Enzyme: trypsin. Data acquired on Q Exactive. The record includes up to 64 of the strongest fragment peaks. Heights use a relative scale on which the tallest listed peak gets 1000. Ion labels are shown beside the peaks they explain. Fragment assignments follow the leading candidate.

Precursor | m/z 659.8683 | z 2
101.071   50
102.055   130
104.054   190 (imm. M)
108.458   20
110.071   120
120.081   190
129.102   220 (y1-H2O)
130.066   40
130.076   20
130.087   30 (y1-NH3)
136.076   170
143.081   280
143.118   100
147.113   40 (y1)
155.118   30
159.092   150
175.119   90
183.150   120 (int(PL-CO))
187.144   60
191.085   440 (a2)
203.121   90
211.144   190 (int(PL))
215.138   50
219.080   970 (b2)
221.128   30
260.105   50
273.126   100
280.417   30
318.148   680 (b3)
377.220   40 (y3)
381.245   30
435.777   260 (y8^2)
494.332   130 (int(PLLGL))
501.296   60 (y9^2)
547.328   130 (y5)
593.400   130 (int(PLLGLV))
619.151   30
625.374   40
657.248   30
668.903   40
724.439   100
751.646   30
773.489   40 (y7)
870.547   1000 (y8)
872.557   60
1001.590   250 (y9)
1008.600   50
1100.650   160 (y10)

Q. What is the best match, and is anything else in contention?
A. SMVMPLLGLVMK
Reliability: secure
Other candidates: none found